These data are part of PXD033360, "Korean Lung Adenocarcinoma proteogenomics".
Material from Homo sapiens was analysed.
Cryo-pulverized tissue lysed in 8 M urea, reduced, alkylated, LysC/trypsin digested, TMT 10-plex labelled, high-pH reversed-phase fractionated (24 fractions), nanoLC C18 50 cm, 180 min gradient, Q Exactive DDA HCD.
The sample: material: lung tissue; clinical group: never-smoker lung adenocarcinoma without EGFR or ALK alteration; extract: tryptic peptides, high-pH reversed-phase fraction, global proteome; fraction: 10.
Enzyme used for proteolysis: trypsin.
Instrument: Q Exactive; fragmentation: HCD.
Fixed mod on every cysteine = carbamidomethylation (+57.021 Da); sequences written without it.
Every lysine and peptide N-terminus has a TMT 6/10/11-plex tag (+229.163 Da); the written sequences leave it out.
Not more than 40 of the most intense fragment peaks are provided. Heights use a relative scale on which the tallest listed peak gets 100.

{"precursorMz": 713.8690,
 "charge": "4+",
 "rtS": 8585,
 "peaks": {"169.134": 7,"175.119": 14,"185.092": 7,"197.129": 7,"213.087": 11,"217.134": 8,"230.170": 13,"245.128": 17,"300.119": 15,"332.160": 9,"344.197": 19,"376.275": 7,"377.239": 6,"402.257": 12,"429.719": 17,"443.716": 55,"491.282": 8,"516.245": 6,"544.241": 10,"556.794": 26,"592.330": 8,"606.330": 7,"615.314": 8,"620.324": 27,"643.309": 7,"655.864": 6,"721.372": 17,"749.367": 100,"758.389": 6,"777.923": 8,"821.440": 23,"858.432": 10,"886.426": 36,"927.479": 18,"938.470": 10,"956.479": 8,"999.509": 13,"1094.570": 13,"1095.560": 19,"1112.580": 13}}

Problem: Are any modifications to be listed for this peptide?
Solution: No, there is none to report.

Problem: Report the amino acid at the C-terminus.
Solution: Arginine (R).

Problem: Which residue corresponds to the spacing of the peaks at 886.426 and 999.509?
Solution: Peak-to-peak difference 113.083; matches leucine or isoleucine (L/I), residue mass 113.084.

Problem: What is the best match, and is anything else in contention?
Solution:
- FNEEHIPDSPFVVPVASPSGDARR	99%

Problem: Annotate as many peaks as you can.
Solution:
  749.37 b4
  443.72 b5^2
  886.43 b5
  620.32 b3
  556.79 y11^2
  821.44 y16^2
  344.20 int(PFV)
  1095.56 y11-NH3
  927.48 y18^2
  721.37 a4
  245.13 int(PF)
  300.12 int(PDS)
  175.12 y1
  1112.58 y11
  1094.57 y11-H2O
  999.51 b6
  230.17 intact tag
  402.26 y3
  213.09 int(PD)
  858.43 a5
  544.24 int(PDSPF)
  332.16 int(SPF)
  777.92 y15^2
  491.28 b2
  217.13 int(PF-CO)
  592.33 a3
  643.31 int(PDSPFV)
  606.33 y12^2
  169.13 int(VP-CO)
  185.09 int(SP)
  197.13 int(VP)
  655.86 y13^2
  758.39 y7
  377.24 b1

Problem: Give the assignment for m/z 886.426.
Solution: m/z 886.426 is identified as b5, representing the first 5 residues (FNEEH), charge 1+.